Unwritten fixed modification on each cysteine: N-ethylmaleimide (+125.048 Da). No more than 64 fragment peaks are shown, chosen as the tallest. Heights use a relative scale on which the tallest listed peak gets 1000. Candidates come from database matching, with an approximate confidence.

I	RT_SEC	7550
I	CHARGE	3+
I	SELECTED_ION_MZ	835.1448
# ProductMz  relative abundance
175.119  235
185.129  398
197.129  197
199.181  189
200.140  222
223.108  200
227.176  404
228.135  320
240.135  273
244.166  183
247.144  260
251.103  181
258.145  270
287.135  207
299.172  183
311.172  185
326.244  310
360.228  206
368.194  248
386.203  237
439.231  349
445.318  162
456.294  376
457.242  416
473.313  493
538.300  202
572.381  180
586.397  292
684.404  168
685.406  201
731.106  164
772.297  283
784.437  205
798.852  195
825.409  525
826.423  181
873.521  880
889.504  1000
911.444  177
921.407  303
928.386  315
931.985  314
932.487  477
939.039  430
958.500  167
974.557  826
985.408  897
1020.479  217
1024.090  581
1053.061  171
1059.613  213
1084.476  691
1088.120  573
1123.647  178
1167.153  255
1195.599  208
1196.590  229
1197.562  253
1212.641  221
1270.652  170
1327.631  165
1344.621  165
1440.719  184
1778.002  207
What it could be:
1. VASAGAVAVPIHTSQQLPLFQLQK, probability 0.90
Modifications: none
Chemical formula: C114H187N31O32
Mass error: +6.7 ppm
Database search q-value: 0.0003
Measured neutral mass: 2502.413 Da
Stretches of unproven order: V1-A2, P10-I11, H12-L17, P18-K24
Assignments:
873.521  y(7)
784.437  y(13)++
1778.002  y(15)
889.504  y(15)++
939.039  y(16)++
974.557  y(17)++
1024.090  y(18)++
1059.613  y(19)++
1088.120  y(20)++
1123.647  y(21)++
1167.153  y(22)++
258.145  b(3)
386.203  b(5)
457.242  b(6)
240.135  b(3)-H2O
311.172  b(4)-H2O
368.194  b(5)-H2O
439.231  b(6)-H2O
538.300  b(7)-H2O
228.135  int GAV
287.135  int ASAG
299.172  int AGAV

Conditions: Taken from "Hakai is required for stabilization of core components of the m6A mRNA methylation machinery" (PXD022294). Sample: Drosophila melanogaster. Recorded for this sample: strain: S2R+; material: cells; silac mix: Hakai knockdown (heavy) vs lacZ control knockdown (light), forward. Digestion enzyme: trypsin. Acquisition details: instrument Q Exactive Plus, fragmentation HCD.